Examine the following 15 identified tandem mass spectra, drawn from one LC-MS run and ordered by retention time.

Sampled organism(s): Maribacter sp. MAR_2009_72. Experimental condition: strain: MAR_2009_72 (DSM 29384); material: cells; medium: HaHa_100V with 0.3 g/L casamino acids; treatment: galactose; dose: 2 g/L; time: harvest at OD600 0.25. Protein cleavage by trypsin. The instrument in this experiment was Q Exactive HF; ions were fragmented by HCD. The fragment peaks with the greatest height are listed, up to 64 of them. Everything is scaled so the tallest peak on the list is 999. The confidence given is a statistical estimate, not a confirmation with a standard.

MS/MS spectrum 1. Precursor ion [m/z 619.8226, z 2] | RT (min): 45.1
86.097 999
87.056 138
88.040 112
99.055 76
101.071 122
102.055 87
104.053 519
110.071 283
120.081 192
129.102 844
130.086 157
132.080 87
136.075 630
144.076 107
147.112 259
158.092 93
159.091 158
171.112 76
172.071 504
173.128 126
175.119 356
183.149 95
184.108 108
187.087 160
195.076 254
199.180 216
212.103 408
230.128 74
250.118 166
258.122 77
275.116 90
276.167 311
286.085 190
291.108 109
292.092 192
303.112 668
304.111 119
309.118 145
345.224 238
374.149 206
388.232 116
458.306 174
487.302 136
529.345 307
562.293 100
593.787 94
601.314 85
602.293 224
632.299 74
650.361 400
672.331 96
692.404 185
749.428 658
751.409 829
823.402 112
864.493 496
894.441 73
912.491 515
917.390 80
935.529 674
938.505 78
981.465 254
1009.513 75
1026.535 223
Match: NPNYGYAIGLR with an M+1 precursor
Probability correct: 99%
Explained intensity: 35%
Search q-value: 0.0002
Fragment assignments: {"175.119": "y1", "345.224": "y3", "458.306": "y4", "529.345": "y5", "692.404": "y6", "749.428": "y7", "912.491": "y8", "1026.535": "y9", "562.293": "y10++", "212.103": "b2", "158.092": "y1-NH3", "1009.513": "y9-NH3", "195.076": "b2-NH3", "309.118": "b3-NH3", "87.056": "a1", "184.108": "a2", "86.097": "immonium L/I", "136.075": "immonium Y"}

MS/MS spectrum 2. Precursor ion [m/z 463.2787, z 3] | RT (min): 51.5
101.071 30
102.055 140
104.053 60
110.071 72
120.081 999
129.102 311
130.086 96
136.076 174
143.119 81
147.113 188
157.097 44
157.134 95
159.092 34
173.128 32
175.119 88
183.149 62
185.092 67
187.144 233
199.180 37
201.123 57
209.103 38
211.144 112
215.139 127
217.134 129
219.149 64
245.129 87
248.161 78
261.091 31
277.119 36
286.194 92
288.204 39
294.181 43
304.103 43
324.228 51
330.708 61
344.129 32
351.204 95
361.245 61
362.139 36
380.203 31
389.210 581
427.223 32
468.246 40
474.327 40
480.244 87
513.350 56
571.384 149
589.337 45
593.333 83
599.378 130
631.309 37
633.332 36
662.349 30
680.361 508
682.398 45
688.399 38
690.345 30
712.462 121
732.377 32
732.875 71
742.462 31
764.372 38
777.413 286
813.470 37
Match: ALKQ(deam)FVEPLITK
Probability correct: 90%
Explained intensity: 35%
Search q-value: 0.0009
Fragment assignments: {"147.113": "y1", "248.161": "y2", "361.245": "y3", "474.327": "y4", "571.384": "y5", "286.194": "y5++", "589.337": "b5", "688.399": "b6", "129.102": "y1-H2O", "130.086": "y1-NH3", "157.134": "a2", "324.228": "internal PLI", "102.055": "immonium E", "120.081": "immonium F"}

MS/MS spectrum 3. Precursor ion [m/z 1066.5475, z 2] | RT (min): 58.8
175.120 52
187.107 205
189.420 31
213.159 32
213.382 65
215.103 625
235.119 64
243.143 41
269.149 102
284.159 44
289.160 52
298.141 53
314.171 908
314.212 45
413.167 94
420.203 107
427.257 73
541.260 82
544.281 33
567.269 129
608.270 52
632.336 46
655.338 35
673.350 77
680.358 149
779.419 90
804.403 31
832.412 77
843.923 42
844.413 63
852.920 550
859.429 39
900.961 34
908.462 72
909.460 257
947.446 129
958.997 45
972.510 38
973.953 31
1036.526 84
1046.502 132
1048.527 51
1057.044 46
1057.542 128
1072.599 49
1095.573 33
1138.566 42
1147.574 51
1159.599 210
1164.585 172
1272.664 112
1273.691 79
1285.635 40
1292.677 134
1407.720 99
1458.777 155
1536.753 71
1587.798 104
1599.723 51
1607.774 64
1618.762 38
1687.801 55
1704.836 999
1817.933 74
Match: DVVLPAEDKQQEVLFMNR with an M+1 precursor
Probability correct: 99%
Explained intensity: 74%
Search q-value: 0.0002
Fragment assignments: {"175.120": "y1", "289.160": "y2", "420.203": "y3", "567.269": "y4", "680.358": "y5", "779.419": "y6", "908.462": "y7", "1036.526": "y8", "1164.585": "y9", "1292.677": "y10", "1407.720": "y11", "1536.753": "y12", "1607.774": "y13", "804.403": "y13++", "1704.836": "y14", "852.920": "y14++", "1817.933": "y15", "909.460": "y15++", "958.997": "y16++", "215.103": "b2", "314.171": "b3", "427.257": "b4", "1095.573": "b10", "1147.574": "y9-NH3", "1687.801": "y14-NH3", "843.923": "y14-H2O++", "844.413": "y14-NH3++", "900.961": "y15-NH3++", "187.107": "a2", "1057.044": "parent-H2O++", "1057.542": "parent-NH3++", "213.159": "internal VL", "298.141": "internal PAE", "413.167": "internal PAED", "541.260": "internal PAEDK"}

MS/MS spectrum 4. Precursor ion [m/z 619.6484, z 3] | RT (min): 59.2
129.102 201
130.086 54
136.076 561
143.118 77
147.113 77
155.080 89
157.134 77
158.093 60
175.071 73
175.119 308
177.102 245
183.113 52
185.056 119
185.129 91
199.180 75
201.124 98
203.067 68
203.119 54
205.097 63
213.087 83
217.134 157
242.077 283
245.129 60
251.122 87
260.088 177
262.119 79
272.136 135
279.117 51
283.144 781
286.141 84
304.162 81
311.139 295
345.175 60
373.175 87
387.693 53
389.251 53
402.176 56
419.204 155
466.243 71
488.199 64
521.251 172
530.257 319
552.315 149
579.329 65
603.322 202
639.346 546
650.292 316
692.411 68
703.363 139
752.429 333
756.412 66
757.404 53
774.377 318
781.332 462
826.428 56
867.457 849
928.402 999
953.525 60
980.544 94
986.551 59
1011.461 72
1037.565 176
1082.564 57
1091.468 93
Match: AGSHILLFGGEPFPEER with an M+1 precursor
Probability correct: 90%
Explained intensity: 14%
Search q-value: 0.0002
Fragment assignments: {"175.119": "y1", "304.162": "y2", "530.257": "y4", "774.377": "y6", "387.693": "y6++", "466.243": "b5", "579.329": "b6", "692.411": "b7", "953.525": "b10", "1082.564": "b11", "158.093": "y1-NH3", "703.363": "b14-H2O++"}

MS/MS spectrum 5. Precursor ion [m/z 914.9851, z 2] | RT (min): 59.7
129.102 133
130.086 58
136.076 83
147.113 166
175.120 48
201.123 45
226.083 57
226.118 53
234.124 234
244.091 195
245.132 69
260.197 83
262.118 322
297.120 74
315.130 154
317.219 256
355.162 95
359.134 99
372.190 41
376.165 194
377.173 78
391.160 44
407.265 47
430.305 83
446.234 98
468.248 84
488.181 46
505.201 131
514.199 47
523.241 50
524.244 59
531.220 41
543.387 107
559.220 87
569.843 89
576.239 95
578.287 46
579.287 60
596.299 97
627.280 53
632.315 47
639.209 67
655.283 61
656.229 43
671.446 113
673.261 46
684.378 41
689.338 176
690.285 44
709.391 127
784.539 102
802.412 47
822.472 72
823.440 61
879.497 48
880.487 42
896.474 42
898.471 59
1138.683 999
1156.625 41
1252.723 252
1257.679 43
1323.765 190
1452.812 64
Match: NFNEANPQEIQLIGLK with an M+1 precursor
Probability correct: 99%
Explained intensity: 72%
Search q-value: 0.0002
Fragment assignments: {"147.113": "y1", "260.197": "y2", "317.219": "y3", "430.305": "y4", "543.387": "y5", "671.446": "y6", "784.539": "y7", "1138.683": "y10", "569.843": "y10++", "1252.723": "y11", "1323.765": "y12", "1452.812": "y13", "262.118": "b2", "376.165": "b3", "505.201": "b4", "576.239": "b5", "690.285": "b6", "129.102": "y1-H2O", "130.086": "y1-NH3", "359.134": "b3-NH3", "488.181": "b4-NH3", "559.220": "b5-NH3", "673.261": "b6-NH3", "234.124": "a2", "226.083": "internal NE-H2O", "226.118": "internal PQ", "244.091": "internal NE", "297.120": "internal NEA-H2O", "315.130": "internal NEA", "355.162": "internal PQE", "391.160": "internal FNE", "468.248": "internal PQEI", "709.391": "internal PQEIQL"}

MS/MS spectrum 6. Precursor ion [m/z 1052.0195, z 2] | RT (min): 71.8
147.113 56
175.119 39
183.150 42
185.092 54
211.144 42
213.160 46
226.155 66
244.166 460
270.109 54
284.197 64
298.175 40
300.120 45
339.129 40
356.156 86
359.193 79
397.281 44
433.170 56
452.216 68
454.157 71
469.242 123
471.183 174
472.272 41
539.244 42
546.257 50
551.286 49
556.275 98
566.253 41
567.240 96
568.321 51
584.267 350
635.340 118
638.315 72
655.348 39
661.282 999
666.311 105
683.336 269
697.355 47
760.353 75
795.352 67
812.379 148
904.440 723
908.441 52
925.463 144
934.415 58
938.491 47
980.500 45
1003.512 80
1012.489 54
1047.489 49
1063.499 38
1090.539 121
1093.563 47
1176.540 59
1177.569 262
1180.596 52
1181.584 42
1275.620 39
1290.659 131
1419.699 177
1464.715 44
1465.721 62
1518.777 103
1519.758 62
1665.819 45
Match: DPSGNLVELSSVPGDYIDPK with an M+1 precursor
Probability correct: 99%
Explained intensity: 81%
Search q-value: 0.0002
Fragment assignments: {"147.113": "y1", "244.166": "y2", "359.193": "y3", "472.272": "y4", "635.340": "y5", "904.440": "y8", "1003.512": "y9", "1090.539": "y10", "1177.569": "y11", "1290.659": "y12", "1419.699": "y13", "1518.777": "y14", "300.120": "b3", "471.183": "b5", "584.267": "b6", "683.336": "b7", "812.379": "b8", "925.463": "b9", "1012.489": "b10", "226.155": "y2-H2O", "339.129": "b4-H2O", "454.157": "b5-NH3", "566.253": "b6-H2O", "567.240": "b6-NH3", "666.311": "b7-NH3", "795.352": "b8-NH3", "908.441": "b9-NH3", "1180.596": "b12-H2O", "185.092": "a2", "556.275": "a6", "213.160": "internal LV", "270.109": "internal PGD", "356.156": "internal PSGN", "433.170": "internal PGDY", "469.242": "internal PSGNL", "546.257": "internal PGDYI", "661.282": "internal PGDYID"}

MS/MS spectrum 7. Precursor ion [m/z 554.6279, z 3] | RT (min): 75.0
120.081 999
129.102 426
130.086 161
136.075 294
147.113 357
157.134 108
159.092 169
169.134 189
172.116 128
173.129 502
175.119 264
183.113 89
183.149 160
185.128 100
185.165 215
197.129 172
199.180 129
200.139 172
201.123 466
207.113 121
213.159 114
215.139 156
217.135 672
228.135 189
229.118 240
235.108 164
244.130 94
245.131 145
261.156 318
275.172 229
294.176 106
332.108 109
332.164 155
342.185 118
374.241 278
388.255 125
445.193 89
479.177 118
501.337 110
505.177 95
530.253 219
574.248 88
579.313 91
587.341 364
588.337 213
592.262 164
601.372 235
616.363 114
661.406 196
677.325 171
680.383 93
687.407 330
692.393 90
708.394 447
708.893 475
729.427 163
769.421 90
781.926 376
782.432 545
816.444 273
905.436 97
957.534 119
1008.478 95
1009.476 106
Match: SLMIGDNLEADILGAK with an M+2 precursor
Probability correct: 98%
Explained intensity: 25%
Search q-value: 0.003
Fragment assignments: {"147.113": "y1", "275.172": "y3", "388.255": "y4", "501.337": "y5", "616.363": "y6", "687.407": "y7", "816.444": "y8", "201.123": "b2", "332.164": "b3", "129.102": "y1-H2O", "130.086": "y1-NH3", "200.139": "y2-H2O", "183.113": "b2-H2O", "173.129": "a2"}

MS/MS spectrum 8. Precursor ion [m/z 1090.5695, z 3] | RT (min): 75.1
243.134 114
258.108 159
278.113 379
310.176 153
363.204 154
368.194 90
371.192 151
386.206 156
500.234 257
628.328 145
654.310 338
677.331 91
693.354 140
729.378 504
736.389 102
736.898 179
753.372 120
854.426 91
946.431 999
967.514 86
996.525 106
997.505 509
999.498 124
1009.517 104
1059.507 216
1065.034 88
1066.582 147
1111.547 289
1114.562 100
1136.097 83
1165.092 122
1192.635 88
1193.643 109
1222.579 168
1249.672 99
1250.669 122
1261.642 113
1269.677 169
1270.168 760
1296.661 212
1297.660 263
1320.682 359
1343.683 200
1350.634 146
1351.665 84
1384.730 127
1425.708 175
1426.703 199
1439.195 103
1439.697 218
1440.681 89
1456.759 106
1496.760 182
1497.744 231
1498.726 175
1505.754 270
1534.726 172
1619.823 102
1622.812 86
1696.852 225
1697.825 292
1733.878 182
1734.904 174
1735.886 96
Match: LEQEKTPITVAN(deam)FVSLAEGKNPFVSEQYK with an M+2 precursor
Probability correct: 90%
Explained intensity: 51%
Fragment assignments: {"310.176": "y2", "654.310": "y5", "753.372": "y6", "997.505": "y8", "1111.547": "y9", "1296.661": "y11", "1425.708": "y12", "1496.760": "y13", "1696.852": "y15", "1065.034": "y19++", "1114.562": "y20++", "1165.092": "y21++", "1270.168": "y23++", "1320.682": "y24++", "1384.730": "y25++", "243.134": "b2", "371.192": "b3", "500.234": "b4", "628.328": "b5", "729.378": "b6", "736.898": "b13++", "1136.097": "b21++", "368.194": "y6-H2O++", "1261.642": "y23-NH3++", "1193.643": "b11-NH3", "258.108": "internal EQ", "386.206": "internal QEK", "1297.660": "y11 M+1", "1426.703": "y12 M+1"}

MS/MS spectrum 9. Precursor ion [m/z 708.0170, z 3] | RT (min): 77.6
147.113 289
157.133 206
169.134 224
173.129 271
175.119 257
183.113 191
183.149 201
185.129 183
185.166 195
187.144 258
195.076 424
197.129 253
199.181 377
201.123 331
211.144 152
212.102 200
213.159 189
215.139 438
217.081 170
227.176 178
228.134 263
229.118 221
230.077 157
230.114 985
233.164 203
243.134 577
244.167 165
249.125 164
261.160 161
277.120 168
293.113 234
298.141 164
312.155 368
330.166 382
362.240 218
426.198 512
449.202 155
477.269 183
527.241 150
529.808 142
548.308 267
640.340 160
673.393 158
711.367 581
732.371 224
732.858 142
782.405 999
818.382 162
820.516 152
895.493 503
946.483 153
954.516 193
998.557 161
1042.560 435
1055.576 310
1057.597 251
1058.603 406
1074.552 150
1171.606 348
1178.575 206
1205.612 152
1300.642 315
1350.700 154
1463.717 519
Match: TQLDTVYEEFLAYADSKK with an M+1 precursor
Probability correct: 99%
Explained intensity: 40%
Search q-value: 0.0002
Fragment assignments: {"147.113": "y1", "362.240": "y3", "477.269": "y4", "548.308": "y5", "711.367": "y6", "782.405": "y7", "895.493": "y8", "1042.560": "y9", "1171.606": "y10", "1300.642": "y11", "1463.717": "y12", "732.371": "y12++", "946.483": "y16++", "230.114": "b2", "212.102": "b2-H2O", "640.340": "b6-H2O", "312.155": "internal LDT-H2O", "330.166": "internal LDT"}

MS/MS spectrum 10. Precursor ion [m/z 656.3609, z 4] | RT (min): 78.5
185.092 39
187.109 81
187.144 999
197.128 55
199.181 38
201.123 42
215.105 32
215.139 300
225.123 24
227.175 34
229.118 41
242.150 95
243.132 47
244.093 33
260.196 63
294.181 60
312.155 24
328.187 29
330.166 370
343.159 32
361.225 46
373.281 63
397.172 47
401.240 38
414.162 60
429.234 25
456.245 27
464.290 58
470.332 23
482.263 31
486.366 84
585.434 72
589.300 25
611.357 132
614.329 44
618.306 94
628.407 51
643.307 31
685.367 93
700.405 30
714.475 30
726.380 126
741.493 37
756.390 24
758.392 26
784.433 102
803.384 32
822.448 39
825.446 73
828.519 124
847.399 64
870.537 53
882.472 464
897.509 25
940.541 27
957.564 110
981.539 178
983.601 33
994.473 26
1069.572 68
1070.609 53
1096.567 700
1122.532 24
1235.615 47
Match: LGAFGFTKPSNDITTLENEVLLLK with an M+2 precursor
Probability correct: 90%
Explained intensity: 39%
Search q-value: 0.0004
Fragment assignments: {"260.196": "y2", "373.281": "y3", "187.144": "y3++", "486.366": "y4", "585.434": "y5", "714.475": "y6", "828.519": "y7", "957.564": "y8", "242.150": "b3", "822.448": "b8", "1235.615": "b12", "618.306": "b12++", "940.541": "y8-NH3", "312.155": "internal DIT-H2O", "330.166": "internal DIT", "343.159": "internal NDI", "414.162": "internal PSND", "456.245": "internal NEVL"}

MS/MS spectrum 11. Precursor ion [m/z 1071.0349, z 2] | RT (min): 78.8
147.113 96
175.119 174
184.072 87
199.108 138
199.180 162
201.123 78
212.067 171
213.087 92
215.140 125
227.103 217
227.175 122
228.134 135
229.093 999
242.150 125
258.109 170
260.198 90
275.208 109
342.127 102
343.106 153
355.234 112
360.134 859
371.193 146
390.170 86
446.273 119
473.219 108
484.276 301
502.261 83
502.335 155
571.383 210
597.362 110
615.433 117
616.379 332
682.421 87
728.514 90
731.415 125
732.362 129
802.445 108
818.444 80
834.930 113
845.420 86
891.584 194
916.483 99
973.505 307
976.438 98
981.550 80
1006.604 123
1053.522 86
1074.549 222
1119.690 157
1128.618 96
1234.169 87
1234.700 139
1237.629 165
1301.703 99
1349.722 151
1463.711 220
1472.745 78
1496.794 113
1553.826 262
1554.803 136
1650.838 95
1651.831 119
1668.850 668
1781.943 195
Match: NNMLN(deam)GFDDIDYLLNIKK
Probability correct: 90%
Explained intensity: 49%
Fragment assignments: {"147.113": "y1", "275.208": "y2", "502.335": "y4", "1006.604": "y8", "1119.690": "y9", "1234.700": "y10", "1349.722": "y11", "1496.794": "y12", "1553.826": "y13", "1668.850": "y14", "834.930": "y14++", "1781.943": "y15", "229.093": "b2", "360.134": "b3", "473.219": "b4", "1650.838": "y14-H2O", "1651.831": "y14-NH3", "212.067": "b2-NH3", "342.127": "b3-H2O", "343.106": "b3-NH3", "199.180": "internal LL-CO", "227.175": "internal LL", "228.134": "internal LN"}

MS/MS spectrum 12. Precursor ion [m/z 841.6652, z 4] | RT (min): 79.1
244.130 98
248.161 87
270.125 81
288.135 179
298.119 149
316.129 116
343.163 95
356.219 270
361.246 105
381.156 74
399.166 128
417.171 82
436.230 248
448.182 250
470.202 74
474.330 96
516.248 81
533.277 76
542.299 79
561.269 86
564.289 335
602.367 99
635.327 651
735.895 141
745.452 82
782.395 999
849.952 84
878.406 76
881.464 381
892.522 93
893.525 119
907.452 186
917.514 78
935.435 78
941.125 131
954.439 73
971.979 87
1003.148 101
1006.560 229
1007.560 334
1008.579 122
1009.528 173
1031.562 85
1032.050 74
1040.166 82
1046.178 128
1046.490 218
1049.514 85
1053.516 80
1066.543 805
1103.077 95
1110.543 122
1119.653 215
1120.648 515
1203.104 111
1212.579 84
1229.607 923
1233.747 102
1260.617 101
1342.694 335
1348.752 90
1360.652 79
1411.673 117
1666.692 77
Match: LIEWTAEDGKNYEDLDKLYGQVFAQFNR with an M+1 precursor
Probability correct: 99%
Explained intensity: 60%
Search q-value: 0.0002
Fragment assignments: {"436.230": "y3", "564.289": "y4", "635.327": "y5", "782.395": "y6", "881.464": "y7", "1009.528": "y8", "1066.543": "y9", "1229.607": "y10", "1342.694": "y11", "735.895": "y12++", "849.952": "y14++", "971.979": "y16++", "1053.516": "y17++", "1110.543": "y18++", "1203.104": "y20++", "1260.617": "y21++", "1360.652": "y23++", "941.125": "y24+++", "1003.148": "y25+++", "356.219": "b3", "542.299": "b4", "1049.514": "y9-NH3", "1212.579": "y10-NH3", "244.130": "internal DK", "270.125": "internal WT-H2O", "288.135": "internal WT", "298.119": "internal EW-H2O", "316.129": "internal EW"}

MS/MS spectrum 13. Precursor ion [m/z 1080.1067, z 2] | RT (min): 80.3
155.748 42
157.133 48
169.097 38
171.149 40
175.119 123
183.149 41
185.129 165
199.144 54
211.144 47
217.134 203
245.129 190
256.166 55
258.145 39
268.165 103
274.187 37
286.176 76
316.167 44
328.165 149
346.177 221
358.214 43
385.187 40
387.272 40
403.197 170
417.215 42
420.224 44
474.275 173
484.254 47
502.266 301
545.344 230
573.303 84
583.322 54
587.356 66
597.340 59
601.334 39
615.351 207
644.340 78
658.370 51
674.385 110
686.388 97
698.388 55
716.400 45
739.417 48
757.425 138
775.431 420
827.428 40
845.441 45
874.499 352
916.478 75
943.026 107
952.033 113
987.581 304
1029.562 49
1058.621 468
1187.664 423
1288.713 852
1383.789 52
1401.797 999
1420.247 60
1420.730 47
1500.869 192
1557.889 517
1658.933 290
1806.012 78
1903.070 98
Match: IAAPFTGVLTEALVTEGTLVR with an M+1 precursor
Probability correct: 99%
Explained intensity: 83%
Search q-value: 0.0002
Fragment assignments: {"175.119": "y1", "274.187": "y2", "387.272": "y3", "545.344": "y5", "674.385": "y6", "775.431": "y7", "874.499": "y8", "987.581": "y9", "1058.621": "y10", "1187.664": "y11", "1288.713": "y12", "1401.797": "y13", "1500.869": "y14", "1557.889": "y15", "1658.933": "y16", "1806.012": "y17", "1903.070": "y18", "952.033": "y18++", "185.129": "b2", "256.166": "b3", "601.334": "b6", "757.425": "b8", "1383.789": "b14", "943.026": "y18-H2O++", "583.322": "b6-H2O", "739.417": "b8-H2O", "157.133": "a2", "169.097": "internal AP", "217.134": "internal PF-CO", "245.129": "internal PF", "258.145": "internal TGV", "316.167": "internal APF", "328.165": "internal PFT-H2O", "346.177": "internal PFT", "403.197": "internal PFTG", "417.215": "internal APFT", "502.266": "internal PFTGV", "615.351": "internal PFTGVL"}

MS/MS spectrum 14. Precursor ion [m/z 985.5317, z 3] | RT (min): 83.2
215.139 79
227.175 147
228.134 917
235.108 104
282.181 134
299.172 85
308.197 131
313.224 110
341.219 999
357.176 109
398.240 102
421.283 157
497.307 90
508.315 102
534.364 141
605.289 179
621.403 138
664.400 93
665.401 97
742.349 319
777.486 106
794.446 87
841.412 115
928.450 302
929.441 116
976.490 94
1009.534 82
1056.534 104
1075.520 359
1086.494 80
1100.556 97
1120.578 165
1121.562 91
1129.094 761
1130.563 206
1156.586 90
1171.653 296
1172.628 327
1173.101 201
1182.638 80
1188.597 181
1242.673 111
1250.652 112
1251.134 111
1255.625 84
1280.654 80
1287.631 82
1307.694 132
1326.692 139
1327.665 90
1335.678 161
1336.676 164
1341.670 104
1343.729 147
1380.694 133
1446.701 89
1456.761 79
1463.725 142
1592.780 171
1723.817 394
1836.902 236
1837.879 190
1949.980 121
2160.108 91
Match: NLILGVSPPILIMEQFIFSVHNQSEK with an M+1 precursor
Probability correct: 99%
Explained intensity: 60%
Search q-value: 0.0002
Fragment assignments: {"605.289": "y5", "742.349": "y6", "841.412": "y7", "928.450": "y8", "1075.520": "y9", "1188.597": "y10", "1335.678": "y11", "1463.725": "y12", "1592.780": "y13", "1723.817": "y14", "1836.902": "y15", "1949.980": "y16", "2160.108": "y18", "1129.094": "y19++", "1250.652": "y22++", "228.134": "b2", "341.219": "b3", "1446.701": "y12-NH3", "1120.578": "y19-NH3++", "313.224": "a3", "227.175": "internal LI", "235.108": "internal FS", "308.197": "internal PPI", "421.283": "internal PPIL", "534.364": "internal PPILI", "1336.676": "y11 M+1"}

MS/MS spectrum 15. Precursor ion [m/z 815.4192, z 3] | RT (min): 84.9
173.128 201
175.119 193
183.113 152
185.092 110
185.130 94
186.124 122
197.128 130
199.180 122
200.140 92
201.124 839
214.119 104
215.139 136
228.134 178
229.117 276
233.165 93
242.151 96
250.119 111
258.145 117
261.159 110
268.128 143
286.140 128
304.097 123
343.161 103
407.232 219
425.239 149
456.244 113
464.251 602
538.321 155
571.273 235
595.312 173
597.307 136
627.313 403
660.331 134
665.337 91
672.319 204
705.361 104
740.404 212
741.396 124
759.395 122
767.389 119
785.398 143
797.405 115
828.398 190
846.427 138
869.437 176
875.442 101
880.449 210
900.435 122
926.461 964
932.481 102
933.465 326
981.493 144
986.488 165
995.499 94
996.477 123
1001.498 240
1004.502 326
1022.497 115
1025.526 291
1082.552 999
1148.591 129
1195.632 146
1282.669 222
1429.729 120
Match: DLPSTVADTLFSLGVGEIYGPYK with an M+2 precursor
Probability correct: 99%
Explained intensity: 58%
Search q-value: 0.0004
Fragment assignments: {"407.232": "y3", "464.251": "y4", "627.313": "y5", "740.404": "y6", "869.437": "y7", "926.461": "y8", "1025.526": "y9", "1082.552": "y10", "1195.632": "y11", "1282.669": "y12", "1429.729": "y13", "229.117": "b2", "900.435": "b9", "595.312": "b6-H2O", "995.499": "b10-H2O", "201.124": "a2", "185.092": "internal PS", "197.128": "internal TL-H2O", "214.119": "internal GVG", "215.139": "internal TL", "233.165": "internal LF-CO", "258.145": "internal SLG", "261.159": "internal LF", "268.128": "internal PST-H2O", "286.140": "internal PST", "343.161": "internal GVGE", "456.244": "internal PSTVA", "571.273": "internal PSTVAD"}